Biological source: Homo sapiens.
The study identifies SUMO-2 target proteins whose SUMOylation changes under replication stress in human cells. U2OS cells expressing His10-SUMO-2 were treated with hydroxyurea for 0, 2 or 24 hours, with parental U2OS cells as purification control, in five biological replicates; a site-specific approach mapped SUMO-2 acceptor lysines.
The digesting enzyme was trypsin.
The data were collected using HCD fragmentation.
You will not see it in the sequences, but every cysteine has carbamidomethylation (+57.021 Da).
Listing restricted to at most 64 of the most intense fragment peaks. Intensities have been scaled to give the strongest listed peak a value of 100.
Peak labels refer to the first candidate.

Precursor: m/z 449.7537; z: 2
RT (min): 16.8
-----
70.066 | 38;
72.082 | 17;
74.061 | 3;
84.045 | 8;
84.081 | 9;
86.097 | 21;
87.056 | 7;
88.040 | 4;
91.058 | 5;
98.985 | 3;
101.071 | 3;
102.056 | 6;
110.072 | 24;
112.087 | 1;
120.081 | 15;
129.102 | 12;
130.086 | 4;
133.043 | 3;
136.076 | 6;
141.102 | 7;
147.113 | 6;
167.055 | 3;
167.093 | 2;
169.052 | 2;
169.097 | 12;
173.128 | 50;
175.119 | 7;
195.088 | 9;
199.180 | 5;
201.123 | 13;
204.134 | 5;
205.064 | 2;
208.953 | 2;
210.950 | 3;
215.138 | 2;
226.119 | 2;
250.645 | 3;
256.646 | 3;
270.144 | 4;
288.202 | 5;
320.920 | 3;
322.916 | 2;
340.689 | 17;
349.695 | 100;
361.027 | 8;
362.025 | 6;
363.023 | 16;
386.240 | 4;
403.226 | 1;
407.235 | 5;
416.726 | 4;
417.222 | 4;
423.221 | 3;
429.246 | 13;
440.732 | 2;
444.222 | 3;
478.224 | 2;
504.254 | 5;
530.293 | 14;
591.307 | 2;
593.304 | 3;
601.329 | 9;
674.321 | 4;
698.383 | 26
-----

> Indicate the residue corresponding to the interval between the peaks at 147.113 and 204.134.
A residue mass of 57.021, that of glycine (G), matches the observed gap of 57.021.

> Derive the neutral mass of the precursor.
Using (m/z − 1.00728) × 2, the mass is 897.493 Da.

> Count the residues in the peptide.
The peptide has 9 residues.

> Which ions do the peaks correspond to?
147.113 [y1] | 204.134 [y2] | 429.246 [y4] | 530.293 [y5] | 601.329 [y6] | 698.383 [y7] | 349.695 [y7 2+] | 201.123 [b2] | 129.102 [y1-H2O] | 130.086 [y1-NH3] | 256.646 [y5-H2O 2+] | 340.689 [y7-H2O 2+] | 173.128 [a2] | 141.102 [int PA-CO] | 169.097 [int PA] | 226.119 [int PQ] | 270.144 [int PAT] | 70.066 [imm(P)] | 74.061 [imm(T)] | 84.045 [imm(Q-NH3)] | 84.081 [imm(K-NH3)] | 86.097 [imm(L/I)] | 101.071 [imm(Q)]

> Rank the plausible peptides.
1) SLPATPQGK - 99%

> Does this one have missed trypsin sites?
It has none.

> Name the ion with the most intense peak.
m/z 349.695 is labelled y7 2+, which refers to the last 7 residues (PATPQGK), charge 2+.